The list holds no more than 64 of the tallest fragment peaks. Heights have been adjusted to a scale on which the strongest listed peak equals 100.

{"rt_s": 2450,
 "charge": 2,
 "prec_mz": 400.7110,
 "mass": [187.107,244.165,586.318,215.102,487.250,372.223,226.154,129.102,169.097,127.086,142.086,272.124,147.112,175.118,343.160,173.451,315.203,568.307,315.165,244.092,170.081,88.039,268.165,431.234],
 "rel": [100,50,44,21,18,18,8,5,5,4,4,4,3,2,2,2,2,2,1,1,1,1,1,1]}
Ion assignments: 147.112 y(1)+, 244.165 y(2)+, 315.203 y(3)+, 372.223 y(4)+, 487.250 y(5)+, 586.318 y(6)+, 215.102 b(2)+, 129.102 y(1)-H2O+, 226.154 y(2)-H2O+, 568.307 y(6)-H2O+, 88.039 a(1)+, 187.107 a(2)+, 169.097 internal AP, 244.092 internal DGA, 272.124 internal VDG, 343.160 internal VDGA
Interpretation: DVVDGAPK (confidence 0.99)
PTMs: none
Precursor mass error: -0.2 ppm
Intensity explained: 94%
Cleavages seen: 6 of 7
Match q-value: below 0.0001
Observed mass: 799.407 Da
Order taken from the database: D1-V2

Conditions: Digestion was done with trypsin. Acquisition instrument: Orbitrap Fusion.